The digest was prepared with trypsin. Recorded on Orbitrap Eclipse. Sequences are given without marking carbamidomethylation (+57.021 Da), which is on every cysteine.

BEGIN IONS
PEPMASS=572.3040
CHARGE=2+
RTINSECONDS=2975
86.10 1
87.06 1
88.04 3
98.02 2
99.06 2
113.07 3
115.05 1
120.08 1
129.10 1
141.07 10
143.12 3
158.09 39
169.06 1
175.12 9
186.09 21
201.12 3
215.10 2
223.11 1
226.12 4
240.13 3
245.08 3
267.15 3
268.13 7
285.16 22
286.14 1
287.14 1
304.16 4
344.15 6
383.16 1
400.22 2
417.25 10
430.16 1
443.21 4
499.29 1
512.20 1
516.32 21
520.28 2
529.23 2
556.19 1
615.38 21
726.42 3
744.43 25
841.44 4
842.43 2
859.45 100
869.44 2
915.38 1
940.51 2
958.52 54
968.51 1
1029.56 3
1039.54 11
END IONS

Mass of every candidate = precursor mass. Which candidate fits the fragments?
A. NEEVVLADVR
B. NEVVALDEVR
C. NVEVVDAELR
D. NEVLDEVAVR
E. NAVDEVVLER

Option E: NAVDEVVLER. In terms of matched b and y ions, the counts are 2 for A, 2 for B, 3 for C, 2 for D and 12 for E.

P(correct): 99%
Labelled peaks:
  86.10 Imm-L/I
  87.06 a_1
  88.04 Imm-D
  158.09 a_2
  169.06 b_2-NH3
  175.12 y_1
  186.09 b_2
  215.10 int VD
  245.08 int DE
  267.15 b_3-H2O
  268.13 b_3-NH3
  285.16 b_3
  286.14 int AVD
  287.14 y_2-NH3
  304.16 y_2
  344.15 int VDE
  383.16 b_4-NH3
  400.22 y_3-NH3
  417.25 y_3
  443.21 int VDEV
  499.29 y_4-NH3
  512.20 b_5-NH3
  516.32 y_4
  529.23 b_5
  615.38 y_5
  726.42 y_6-H2O
  744.43 y_6
  841.44 y_7-H2O
  842.43 y_7-NH3
  859.45 y_7
  940.51 y_8-H2O
  958.52 y_8
  1029.56 y_9